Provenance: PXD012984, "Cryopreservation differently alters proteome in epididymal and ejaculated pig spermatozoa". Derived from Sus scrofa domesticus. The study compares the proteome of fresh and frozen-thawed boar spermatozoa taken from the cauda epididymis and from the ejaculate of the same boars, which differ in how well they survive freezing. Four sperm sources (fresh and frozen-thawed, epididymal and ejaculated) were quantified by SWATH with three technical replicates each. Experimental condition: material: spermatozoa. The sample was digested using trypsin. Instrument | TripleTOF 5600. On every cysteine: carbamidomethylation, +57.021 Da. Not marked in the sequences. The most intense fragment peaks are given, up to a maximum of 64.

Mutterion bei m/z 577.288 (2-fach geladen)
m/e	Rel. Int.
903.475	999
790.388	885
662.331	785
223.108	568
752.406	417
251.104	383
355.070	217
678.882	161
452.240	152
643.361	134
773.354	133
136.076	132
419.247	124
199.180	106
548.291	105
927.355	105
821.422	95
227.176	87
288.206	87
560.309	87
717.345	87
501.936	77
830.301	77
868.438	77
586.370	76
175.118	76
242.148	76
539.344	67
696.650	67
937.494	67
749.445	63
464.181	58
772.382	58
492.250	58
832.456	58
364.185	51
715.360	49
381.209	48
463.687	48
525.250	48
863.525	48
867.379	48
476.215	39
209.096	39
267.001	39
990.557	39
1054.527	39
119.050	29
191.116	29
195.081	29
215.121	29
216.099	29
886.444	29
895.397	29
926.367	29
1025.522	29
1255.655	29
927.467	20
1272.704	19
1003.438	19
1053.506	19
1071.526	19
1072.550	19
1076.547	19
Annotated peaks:
175.118 → y1+ +R
288.206 → y2+ +I
419.247 → y3+ +M
548.291 → y4+ +E
662.331 → y5+ +N
790.388 → y6+ +Q
903.475 → y7+ +L
452.240 → y7++
251.104 → b2+ +SY
364.185 → b3+ +L
492.250 → b4+ +Q
772.382 → y6-H2O+
773.354 → y6-NH3+
886.444 → y7-NH3+
525.250 → y8-NH3++
223.108 → a2+
136.076 → imm Y
Best candidate: SYLQNEMIR - 99%
Modifications: none | Chemical formula: C49H80N14O16S | Theoretical neutral mass: 1152.5597 Da | Cleavages seen: 7 of 8 | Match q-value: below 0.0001 | Neutral mass: 1152.561 Da